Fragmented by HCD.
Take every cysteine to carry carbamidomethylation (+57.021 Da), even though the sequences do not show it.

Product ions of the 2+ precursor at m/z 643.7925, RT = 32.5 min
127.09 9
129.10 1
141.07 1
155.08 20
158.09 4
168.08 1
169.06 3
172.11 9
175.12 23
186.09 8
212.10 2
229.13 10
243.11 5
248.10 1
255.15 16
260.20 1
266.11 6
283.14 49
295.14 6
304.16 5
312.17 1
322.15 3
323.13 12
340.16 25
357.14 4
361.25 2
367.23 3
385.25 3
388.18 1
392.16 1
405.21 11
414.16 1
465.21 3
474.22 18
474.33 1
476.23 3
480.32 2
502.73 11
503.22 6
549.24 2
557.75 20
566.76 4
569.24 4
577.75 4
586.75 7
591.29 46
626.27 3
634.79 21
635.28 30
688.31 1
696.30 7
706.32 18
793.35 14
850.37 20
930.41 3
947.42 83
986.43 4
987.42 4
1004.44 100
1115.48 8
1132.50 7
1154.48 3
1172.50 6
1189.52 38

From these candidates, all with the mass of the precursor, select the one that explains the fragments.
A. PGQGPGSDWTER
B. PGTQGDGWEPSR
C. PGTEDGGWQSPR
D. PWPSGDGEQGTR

A

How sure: 0.99
Fragment assignments: a2+ (127.09), b2+ (155.08), y1-NH3+ (158.09), y1+ (175.12), internal-GQ (186.09), internal-GPG (212.10), internal-GQG (243.11), a3+ (255.15), b3-NH3+ (266.11), b3+ (283.14), y2+ (304.16), a4+ (312.17), b4-H2O+ (322.15), b4-NH3+ (323.13), b4+ (340.16), internal-PGSD (357.14), y3-NH3+ (388.18), y3+ (405.21), y8-H2O++ (465.21), y8++ (474.22), b6-H2O+ (476.23), y9++ (502.73), y10-H2O++ (557.75), y10++ (566.76), y11-NH3++ (586.75), y4+ (591.29), precursor-H2O++ (634.79), precursor-NH3++ (635.28), y5-H2O+ (688.31), b8+ (696.30), y5+ (706.32), y6+ (793.35), y7+ (850.37), y8+ (947.42), y9-H2O+ (986.43), y9-NH3+ (987.42), y9+ (1004.44), y10-NH3+ (1115.48), y10+ (1132.50), y11-NH3+ (1172.50), y11+ (1189.52)